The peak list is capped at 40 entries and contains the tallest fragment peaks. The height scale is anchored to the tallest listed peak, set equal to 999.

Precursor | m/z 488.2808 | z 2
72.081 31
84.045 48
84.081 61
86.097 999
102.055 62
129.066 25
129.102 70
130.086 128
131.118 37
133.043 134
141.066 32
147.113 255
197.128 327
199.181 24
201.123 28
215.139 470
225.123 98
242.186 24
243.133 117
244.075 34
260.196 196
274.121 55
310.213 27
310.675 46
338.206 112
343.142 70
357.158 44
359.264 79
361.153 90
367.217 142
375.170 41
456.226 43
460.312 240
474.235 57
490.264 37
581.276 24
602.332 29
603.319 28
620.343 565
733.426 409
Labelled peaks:
72.081,imm. V
84.045,imm. E-H2O
84.081,imm. K-NH3
86.097,imm. L/I
102.055,a1
129.102,y1-H2O
130.086,y1-NH3
133.043,imm. C(cam)
147.113,y1
201.123,TV internal
215.139,a2
225.123,b2-H2O
242.186,y2-H2O
243.133,b2
260.196,y2
274.121,LC[Carbamidomethyl] internal
310.675,y5(2+)
338.206,b3-H2O
343.142,C[Carbamidomethyl]TV-H2O internal
357.158,LC[Carbamidomethyl]T-H2O internal
359.264,y3
361.153,C[Carbamidomethyl]TV internal
367.217,y6(2+)
375.170,LC[Carbamidomethyl]T internal
460.312,y4
474.235,LC[Carbamidomethyl]TV internal
602.332,y5-H2O
603.319,y5-NH3
620.343,y5
733.426,y6
Candidates:
1) ELLC[Carbamidomethyl]TVLK - 0.99
Modifications: carbamidomethylation on C4 | Chemical formula: C43H78N10O13S | Monoisotopic mass: 974.5471 Da | Matched intensity: 89% | Cleavages seen: 6 of 7 | Protein match: Eukaryotic translation initiation factor 5A (NEZAVI_LOCUS14339, A0A9P0HP65)

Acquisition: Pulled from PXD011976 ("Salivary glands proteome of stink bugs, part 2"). The specimen is from Nezara viridula. The sample: material: salivary glands; sex and stage: mature female; extract: soluble protein extract, trypsin digest. Digest: trypsin. Note that the instrument was Q Exactive Plus.